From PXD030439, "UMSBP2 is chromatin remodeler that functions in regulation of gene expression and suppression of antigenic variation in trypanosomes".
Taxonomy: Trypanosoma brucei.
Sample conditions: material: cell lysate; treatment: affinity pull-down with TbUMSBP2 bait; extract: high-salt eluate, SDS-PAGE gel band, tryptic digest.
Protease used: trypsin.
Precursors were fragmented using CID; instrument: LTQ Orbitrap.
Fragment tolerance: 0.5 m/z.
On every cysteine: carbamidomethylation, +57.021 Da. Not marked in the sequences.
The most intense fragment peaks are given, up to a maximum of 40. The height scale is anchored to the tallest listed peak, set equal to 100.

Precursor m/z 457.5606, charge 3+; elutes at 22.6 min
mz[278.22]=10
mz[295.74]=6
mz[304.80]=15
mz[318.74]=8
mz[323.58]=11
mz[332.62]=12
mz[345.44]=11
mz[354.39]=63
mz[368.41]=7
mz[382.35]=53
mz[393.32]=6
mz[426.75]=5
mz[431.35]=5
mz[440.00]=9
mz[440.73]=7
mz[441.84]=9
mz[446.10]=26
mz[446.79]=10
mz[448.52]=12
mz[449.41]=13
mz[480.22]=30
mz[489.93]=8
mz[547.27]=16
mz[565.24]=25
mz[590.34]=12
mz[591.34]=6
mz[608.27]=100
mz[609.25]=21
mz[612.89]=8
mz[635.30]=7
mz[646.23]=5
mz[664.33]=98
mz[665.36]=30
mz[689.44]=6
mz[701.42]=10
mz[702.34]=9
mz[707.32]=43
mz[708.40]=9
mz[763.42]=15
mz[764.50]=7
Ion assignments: 278.22 y2, 393.32 y3, 480.22 y4, 608.27 y5, 304.80 y5²⁺, 707.32 y6, 354.39 y6²⁺, 565.24 b5, 664.33 b6, 332.62 b6²⁺, 763.42 b7, 382.35 b7²⁺, 446.10 b8²⁺, 489.93 b9²⁺, 590.34 y5-H2O, 646.23 b6-H2O, 547.27 b10²⁺ or b5-H2O, 609.25 y5 iso1, 665.36 b6 iso1, 708.40 y6 iso1, 764.50 b7 iso1
Hits:
1. KFSDSVVQSDMK 0.99
Mods: none; Chemical formula: C58H95N15O21S; Calculated monoisotopic mass: 1369.6548 Da; Precursor mass error: +3.8 ppm; Cleavages seen: 6 of 11